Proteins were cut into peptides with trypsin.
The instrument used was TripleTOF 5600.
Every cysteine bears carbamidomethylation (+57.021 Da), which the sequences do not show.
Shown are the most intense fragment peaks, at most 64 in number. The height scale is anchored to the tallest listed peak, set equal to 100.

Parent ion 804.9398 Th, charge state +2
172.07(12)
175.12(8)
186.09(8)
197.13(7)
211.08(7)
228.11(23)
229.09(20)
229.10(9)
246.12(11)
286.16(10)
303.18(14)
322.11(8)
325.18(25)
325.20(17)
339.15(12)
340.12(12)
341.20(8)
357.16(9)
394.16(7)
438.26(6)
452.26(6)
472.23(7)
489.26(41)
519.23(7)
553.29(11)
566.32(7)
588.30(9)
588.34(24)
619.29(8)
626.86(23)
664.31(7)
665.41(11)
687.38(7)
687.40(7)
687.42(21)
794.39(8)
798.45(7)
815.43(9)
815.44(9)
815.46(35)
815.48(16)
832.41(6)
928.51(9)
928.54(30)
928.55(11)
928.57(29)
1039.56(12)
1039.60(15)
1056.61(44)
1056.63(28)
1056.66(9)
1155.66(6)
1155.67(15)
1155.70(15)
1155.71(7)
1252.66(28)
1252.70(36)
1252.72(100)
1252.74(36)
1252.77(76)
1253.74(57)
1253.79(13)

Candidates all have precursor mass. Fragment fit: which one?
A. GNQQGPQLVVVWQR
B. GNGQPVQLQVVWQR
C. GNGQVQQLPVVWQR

B, peptide GNGQPVQLQVVWQR.

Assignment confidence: 99%
Ion assignments: 172.07: b_2; 175.12: y_1; 211.08: b_3-H2O; 229.09: b_3; 286.16: y_2-NH3; 303.18: y_2; 339.15: b_4-H2O; 357.16: b_4; 472.23: y_3-NH3; 489.26: y_3; 626.86: y_10++; 664.31: b_7-NH3; 687.40: y_5; 815.46: y_6; 928.54: y_7; 1039.56: y_8-NH3; 1056.61: y_8; 1155.66: y_9; 1252.72: y_10